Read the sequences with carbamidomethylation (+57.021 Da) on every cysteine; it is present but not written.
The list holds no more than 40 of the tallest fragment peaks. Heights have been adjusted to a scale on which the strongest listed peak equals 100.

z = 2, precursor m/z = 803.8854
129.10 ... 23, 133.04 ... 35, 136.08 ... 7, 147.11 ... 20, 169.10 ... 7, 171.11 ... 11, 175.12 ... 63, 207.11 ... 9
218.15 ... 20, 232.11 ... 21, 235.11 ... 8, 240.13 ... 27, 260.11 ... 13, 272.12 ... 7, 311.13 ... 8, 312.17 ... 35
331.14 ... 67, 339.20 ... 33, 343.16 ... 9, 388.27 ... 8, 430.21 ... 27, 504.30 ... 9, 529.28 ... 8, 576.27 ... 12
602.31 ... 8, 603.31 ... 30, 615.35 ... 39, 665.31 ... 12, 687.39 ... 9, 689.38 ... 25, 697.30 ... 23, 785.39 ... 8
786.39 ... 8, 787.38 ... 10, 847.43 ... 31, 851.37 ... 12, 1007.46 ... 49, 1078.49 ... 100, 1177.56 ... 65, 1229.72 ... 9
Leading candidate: VACVVACGTLSQADR
Est. probability: 99%
Other candidates: nothing close
Modified residues: only the fixed ones; Elemental formula: C64H111N21O23S2; Monoisotopic mass: 1605.7603 Da; Error: -2.5 ppm; Cleavages seen: 8 of 14; Organism: Myxococcus xanthus; Order not shown by the fragments: V1-A2, G8-L10, S11-D14
Assigned peaks:
133.04 → C(cam) immonium
171.11 → b2
175.12 → y1
232.11 → CV-CO internal
260.11 → CV internal
331.14 → b3
430.21 → b4
529.28 → b5
576.27 → y5
847.43 → y8
1007.46 → y9
1078.49 → y10
1177.56 → y11

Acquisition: Sample source (organism): Myxococcus xanthus DK 1622. Sample conditions: strain: DK1622 derivative. Digestion was done with trypsin. MS used: Q Exactive.